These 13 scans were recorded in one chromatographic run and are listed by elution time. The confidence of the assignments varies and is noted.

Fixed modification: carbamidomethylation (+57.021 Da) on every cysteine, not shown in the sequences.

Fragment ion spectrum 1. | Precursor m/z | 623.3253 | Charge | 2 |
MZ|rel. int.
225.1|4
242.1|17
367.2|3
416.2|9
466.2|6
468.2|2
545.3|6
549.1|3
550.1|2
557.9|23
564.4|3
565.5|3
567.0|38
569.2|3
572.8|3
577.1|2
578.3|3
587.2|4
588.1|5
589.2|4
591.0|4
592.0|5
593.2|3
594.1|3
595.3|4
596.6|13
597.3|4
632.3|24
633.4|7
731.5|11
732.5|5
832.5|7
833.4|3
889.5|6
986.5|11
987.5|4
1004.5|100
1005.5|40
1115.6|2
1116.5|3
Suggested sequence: IQN[Deamidated]GTVSEAAVR, probability 0.99
Annotation:
mz,ion
225.1,b2-NH3
242.1,b2
416.2,y4
545.3,y5
557.9,y11-H2O 2+
567.0,y11 2+
632.3,y6
633.4,y6 13C
731.5,y7
732.5,y7 13C
832.5,y8
833.4,y8 13C
889.5,y9
986.5,y10-H2O
1004.5,y10
1005.5,y10 13C
1115.6,y11-NH3

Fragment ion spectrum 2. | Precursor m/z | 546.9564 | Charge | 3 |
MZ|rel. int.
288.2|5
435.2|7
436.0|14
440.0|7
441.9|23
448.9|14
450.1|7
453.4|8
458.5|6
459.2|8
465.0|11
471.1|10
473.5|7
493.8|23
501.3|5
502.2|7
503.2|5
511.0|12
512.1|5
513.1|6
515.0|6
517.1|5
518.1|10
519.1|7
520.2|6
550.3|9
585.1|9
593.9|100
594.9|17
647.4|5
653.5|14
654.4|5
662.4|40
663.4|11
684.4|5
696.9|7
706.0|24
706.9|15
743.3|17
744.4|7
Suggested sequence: [Formyl]-SLSHSISRPTSVSPR, probability 0.55 / S[Formyl]LSHSISRPTSVSPR, probability 0.30
Annotation, assuming the first:
mz,ion
288.2,a3
435.2,b4-H2O
448.9,b8 2+
453.4,b4
458.5,y4
493.8,y9 2+
550.3,y10 2+
585.1,y11-H2O 2+
593.9,y11 2+
653.5,b6
654.4,b6 13C
662.4,y12 2+
684.4,b13 2+
706.0,y13 2+

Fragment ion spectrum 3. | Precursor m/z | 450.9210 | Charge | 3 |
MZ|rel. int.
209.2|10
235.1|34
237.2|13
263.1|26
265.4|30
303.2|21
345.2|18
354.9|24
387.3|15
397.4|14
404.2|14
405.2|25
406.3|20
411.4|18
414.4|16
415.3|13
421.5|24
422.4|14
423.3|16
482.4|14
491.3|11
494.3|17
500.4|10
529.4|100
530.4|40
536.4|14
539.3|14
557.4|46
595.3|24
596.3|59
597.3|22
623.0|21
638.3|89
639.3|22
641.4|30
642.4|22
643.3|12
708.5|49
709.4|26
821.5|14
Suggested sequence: HVTGVFLGGHAVR as its M+1 isotope, probability 0.99
Annotation:
mz,ion
209.2,a2
237.2,b2
345.2,y3
397.4,b8-H2O 2+
405.2,y12 3+
482.4,y4
494.3,b5
539.3,y5
557.4,y11 2+
596.3,y6
597.3,y6 13C
641.4,b6

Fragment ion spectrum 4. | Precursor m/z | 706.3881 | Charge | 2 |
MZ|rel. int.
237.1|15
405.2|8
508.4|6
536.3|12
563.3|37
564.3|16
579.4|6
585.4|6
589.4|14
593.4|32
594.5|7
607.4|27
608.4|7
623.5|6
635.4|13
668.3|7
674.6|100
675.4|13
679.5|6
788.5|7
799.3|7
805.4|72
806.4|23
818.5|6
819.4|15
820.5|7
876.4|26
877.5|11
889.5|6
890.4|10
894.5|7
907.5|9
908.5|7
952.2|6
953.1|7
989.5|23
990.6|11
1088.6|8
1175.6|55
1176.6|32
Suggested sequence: HVSVLAPN[Deamidated]GLFTR, probability 0.95
Annotation:
mz,ion
237.1,b2
405.2,b4-H2O or y3-H2O
508.4,a5
536.3,y4 or b5
589.4,b6-H2O
593.4,y5
594.5,y5 13C
607.4,b6
608.4,b6 13C
805.4,y7
806.4,y7 13C
819.4,b8
820.5,b8 13C
876.4,y8 or b9
989.5,y9 or b10
1088.6,y10
1175.6,y11
1176.6,y11 13C

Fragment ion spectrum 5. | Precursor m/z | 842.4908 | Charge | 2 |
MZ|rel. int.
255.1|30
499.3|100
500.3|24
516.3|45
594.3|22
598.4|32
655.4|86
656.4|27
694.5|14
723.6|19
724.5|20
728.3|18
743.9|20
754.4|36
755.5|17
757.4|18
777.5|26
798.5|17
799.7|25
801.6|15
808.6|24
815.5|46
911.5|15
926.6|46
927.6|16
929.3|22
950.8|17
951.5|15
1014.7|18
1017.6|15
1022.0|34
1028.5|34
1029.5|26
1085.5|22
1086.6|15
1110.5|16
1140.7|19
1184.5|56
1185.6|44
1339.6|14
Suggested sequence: LVQMADVTAVGVPAALK as its M+1 isotope, probability 0.85
Annotation:
mz,ion
499.3,y5
500.3,y5 13C
598.4,y6
655.4,y7
656.4,y7 13C
754.4,y8
755.5,y8 13C
757.4,b7
808.6,y9-NH3
911.5,b9-H2O
926.6,y10
927.6,y10 13C
929.3,b9
1028.5,b10
1029.5,b10 13C
1085.5,b11
1086.6,b11 13C
1140.7,y12
1184.5,b12
1185.6,b12 13C

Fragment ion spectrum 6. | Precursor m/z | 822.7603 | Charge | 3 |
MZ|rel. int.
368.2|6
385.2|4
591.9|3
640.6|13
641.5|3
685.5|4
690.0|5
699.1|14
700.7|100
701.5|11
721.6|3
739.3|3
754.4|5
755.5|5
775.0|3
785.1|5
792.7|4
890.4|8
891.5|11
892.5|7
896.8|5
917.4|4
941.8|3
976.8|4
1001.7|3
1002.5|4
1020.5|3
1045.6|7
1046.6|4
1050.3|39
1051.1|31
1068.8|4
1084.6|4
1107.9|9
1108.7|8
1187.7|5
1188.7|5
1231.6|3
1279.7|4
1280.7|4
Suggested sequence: [Delta:H(2)C(2)]-LLDPPLHEFVPHEDAAQAELAK, probability 0.35
Annotation:
mz,ion
368.2,b3
591.9,y11 2+
640.6,y12 2+
690.0,y13 2+
700.7,y19 3+
896.8,y16 2+
1001.7,y18 2+
1045.6,y10
1046.6,y10 13C
1050.3,y19 2+
1068.8,b19 2+
1107.9,y20 2+
1187.7,b10
1279.7,y12
1280.7,y12 13C

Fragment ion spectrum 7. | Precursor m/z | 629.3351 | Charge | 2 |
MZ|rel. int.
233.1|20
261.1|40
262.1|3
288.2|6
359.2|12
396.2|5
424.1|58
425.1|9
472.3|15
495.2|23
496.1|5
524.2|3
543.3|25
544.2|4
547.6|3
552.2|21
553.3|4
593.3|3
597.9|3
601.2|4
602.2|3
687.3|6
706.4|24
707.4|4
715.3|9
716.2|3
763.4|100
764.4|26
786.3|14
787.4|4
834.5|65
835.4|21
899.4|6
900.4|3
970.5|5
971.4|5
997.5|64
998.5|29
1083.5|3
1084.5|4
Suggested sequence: [Delta:H(2)C(2)]-YAYAGYALAIR, probability 0.85
Annotation:
mz,ion
233.1,a2
261.1,b2
288.2,y2
359.2,y3
396.2,a3
424.1,b3
425.1,b3 13C
472.3,y4
495.2,b4
496.1,b4 13C
524.2,a5
543.3,y5
544.2,y5 13C
552.2,b5
553.3,b5 13C
687.3,a6
706.4,y6
707.4,y6 13C
715.3,b6
716.2,b6 13C
763.4,y7
764.4,y7 13C
786.3,b7
787.4,b7 13C
834.5,y8
835.4,y8 13C
899.4,b8
900.4,b8 13C
970.5,b9
997.5,y9
998.5,y9 13C
1083.5,b10

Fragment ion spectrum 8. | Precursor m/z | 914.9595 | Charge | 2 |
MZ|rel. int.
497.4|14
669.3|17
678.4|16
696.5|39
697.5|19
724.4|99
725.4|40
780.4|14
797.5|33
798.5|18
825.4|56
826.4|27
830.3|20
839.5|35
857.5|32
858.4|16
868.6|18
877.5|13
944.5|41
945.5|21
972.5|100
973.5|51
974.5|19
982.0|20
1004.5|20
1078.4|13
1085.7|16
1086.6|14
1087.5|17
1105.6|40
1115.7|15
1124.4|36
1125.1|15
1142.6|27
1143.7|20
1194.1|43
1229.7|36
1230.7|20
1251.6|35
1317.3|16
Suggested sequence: GLVSGGESGIFTPS[Formyl]FFAK, probability 0.80
Annotation:
mz,ion
669.3,b8-H2O
724.4,y6
725.4,y6 13C
780.4,y15 2+
825.4,y7
826.4,y7 13C
839.5,b10-H2O
857.5,b10
858.4,b10 13C
877.5,y17-H2O 2+
972.5,y8
973.5,y8 13C
1004.5,b11
1085.7,y9
1087.5,b12-H2O
1105.6,b12
1142.6,y10
1143.7,y10 13C
1229.7,y11
1230.7,y11 13C

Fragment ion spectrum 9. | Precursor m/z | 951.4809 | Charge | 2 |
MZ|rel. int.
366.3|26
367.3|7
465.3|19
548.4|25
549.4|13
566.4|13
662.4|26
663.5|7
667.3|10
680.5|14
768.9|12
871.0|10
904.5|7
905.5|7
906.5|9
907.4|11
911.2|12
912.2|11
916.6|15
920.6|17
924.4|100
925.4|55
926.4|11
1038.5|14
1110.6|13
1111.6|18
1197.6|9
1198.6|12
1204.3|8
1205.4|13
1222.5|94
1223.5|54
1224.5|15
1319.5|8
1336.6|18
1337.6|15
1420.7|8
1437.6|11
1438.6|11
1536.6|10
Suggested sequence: [Delta:H(2)C(2)]-LLIVTNPSNPCGSNFSR, probability 0.35
Annotation:
mz,ion
366.3,b3
367.3,b3 13C
465.3,b4
548.4,b5-H2O
566.4,b5
662.4,b6-H2O
667.3,y6
680.5,b6
768.9,y14 2+
907.4,y8-NH3
924.4,y8
925.4,y8 13C
1038.5,y9
1205.4,y11-NH3
1222.5,y11
1223.5,y11 13C
1319.5,y12-NH3
1336.6,y12
1337.6,y12 13C
1420.7,y13-NH3
1437.6,y13
1438.6,y13 13C
1536.6,y14

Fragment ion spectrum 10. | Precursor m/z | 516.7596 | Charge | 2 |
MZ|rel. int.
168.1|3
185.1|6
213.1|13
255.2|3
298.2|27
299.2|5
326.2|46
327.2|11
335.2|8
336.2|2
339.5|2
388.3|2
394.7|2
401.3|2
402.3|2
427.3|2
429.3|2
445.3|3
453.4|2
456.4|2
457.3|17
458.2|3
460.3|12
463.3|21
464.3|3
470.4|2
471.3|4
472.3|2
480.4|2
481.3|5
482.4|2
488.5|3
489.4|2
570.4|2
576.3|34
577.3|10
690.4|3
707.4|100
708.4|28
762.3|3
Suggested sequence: [Delta:H(2)C(2)]-LWMLQCR, probability 0.65
Annotation:
mz,ion
298.2,a2
326.2,b2
335.2,y2
429.3,a3
445.3,y3-H2O
457.3,b3
458.2,b3 13C
463.3,y3
464.3,y3 13C
570.4,b4
576.3,y4
577.3,y4 13C
690.4,y5-NH3
707.4,y5
708.4,y5 13C

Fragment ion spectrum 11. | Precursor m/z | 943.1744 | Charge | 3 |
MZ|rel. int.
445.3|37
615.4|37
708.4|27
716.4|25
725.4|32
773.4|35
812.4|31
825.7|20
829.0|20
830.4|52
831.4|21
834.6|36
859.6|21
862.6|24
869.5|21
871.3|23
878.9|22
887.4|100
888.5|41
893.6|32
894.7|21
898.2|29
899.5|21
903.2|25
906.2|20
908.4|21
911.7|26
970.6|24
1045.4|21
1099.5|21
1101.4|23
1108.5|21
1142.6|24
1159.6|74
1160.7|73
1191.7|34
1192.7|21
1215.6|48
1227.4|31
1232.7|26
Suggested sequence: VGNDLLISVTM[Oxidation]PSIEVGVVGGGTGLAAQR as its M+1 isotope, probability 0.90
Annotation:
mz,ion
445.3,y4
615.4,y6
708.4,b7-NH3
716.4,y7
725.4,b7
773.4,y8
812.4,b8
825.7,y18-H2O 2+
830.4,y9
831.4,y9 13C
834.6,y18 2+
862.6,b17-H2O 2+
869.5,y10-H2O
887.4,y10
888.5,y10 13C
893.6,b9-H2O
894.7,b9-H2O 13C
908.4,y19 2+
911.7,b9
970.6,b19 2+
1108.5,y23 2+
1142.6,y13
1159.6,b11
1191.7,b25 2+
1227.4,b26 2+

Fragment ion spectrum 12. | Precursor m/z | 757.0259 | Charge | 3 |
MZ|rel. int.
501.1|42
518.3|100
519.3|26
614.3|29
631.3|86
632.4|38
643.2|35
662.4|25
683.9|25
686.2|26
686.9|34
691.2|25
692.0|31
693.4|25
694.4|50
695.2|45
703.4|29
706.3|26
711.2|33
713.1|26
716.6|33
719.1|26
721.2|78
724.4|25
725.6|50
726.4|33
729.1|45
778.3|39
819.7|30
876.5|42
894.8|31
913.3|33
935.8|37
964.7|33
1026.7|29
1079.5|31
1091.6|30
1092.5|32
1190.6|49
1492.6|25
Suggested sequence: GILGYTDEELVS[Formyl]ADFINDNR, probability 0.40
Annotation:
mz,ion
518.3,y4
519.3,y4 13C
614.3,y5-NH3
631.3,y5
632.4,y5 13C
703.4,b7-NH3
711.2,y12 2+
778.3,y6
876.5,b16 2+
964.7,y8
1079.5,y9
1091.6,b10
1190.6,b11

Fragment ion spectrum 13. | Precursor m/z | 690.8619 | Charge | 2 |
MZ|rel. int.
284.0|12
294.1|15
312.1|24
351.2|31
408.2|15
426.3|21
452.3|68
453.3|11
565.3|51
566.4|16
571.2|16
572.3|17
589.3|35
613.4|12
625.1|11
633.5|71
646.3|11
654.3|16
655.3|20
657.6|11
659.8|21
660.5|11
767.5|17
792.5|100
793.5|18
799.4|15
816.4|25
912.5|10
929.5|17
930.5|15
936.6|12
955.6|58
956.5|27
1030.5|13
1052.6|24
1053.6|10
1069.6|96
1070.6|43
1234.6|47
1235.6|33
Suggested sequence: [Formyl]-SPVNYNLLTGFK, probability 0.75 / S[Formyl]PVNYNLLTGFK, probability 0.10
Annotation, assuming the first:
mz,ion
294.1,y2 or b3-H2O
312.1,b3
351.2,y3
408.2,b4-H2O
426.3,b4
452.3,y4
453.3,y4 13C
565.3,y5
566.4,y5 13C
571.2,b5-H2O
572.3,b5-NH3
589.3,b5
633.5,y11 2+
660.5,y6-H2O
792.5,y7
793.5,y7 13C
799.4,b7-NH3
816.4,b7
912.5,b8-NH3
929.5,b8
955.6,y8
956.5,y8 13C
1030.5,b9
1052.6,y9-NH3
1053.6,y9-NH3 13C
1069.6,y9
1070.6,y9 13C
1234.6,b11
1235.6,b11 13C

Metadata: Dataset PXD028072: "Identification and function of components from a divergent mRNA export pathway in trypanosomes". Organism(s): Trypanosoma cruzi Dm28c. Protease used: trypsin. Spectra from LTQ Orbitrap XL ETD. Fragment tolerance: 0.5 m/z.